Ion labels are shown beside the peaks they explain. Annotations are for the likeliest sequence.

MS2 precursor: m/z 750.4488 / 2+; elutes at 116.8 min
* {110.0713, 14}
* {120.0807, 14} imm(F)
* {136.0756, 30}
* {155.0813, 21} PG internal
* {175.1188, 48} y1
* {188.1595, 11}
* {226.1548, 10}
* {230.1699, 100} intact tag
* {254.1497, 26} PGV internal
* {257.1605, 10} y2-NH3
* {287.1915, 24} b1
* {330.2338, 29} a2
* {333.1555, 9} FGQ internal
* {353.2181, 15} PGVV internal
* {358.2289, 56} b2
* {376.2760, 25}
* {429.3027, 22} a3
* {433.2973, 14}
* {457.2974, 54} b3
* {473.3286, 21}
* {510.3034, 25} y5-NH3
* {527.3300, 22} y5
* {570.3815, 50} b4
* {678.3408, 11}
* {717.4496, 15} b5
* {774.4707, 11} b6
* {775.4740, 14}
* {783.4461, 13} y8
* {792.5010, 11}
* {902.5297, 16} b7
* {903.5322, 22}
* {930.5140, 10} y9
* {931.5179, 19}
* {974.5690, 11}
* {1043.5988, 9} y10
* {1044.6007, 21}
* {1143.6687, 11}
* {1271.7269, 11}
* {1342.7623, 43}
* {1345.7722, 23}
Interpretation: [+229.1629]-GAVLFGQAPGVVR
Match confidence: almost certain, 99%
Mods: a TMT 6/10/11-plex tag on the N-terminus; Monoisotopic mass: 1498.8823 Da; Mass error: +0.5 ppm; Share of listed intensity explained: 65%; Bonds covered: 9 of 12; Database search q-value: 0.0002; Observed mass: 1498.883 Da

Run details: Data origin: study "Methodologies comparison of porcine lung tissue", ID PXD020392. Biological source: Sus scrofa domesticus. Lung proteins extracted by boiling in SDS/NP-40 lysis buffer, BCA and in-gel quantitation, TMT 11-plex labelling, peptide fractionation, Orbitrap LC-MS with MS2, SPS-MS3 or RTS-MS3 acquisition. Sample details: material: lung tissue; tmt mix: control and hydrogen sulfide inhalation lung samples; fraction: fraction 4. Proteolytic enzyme: trypsin. Measured on Orbitrap Fusion Lumos (HCD).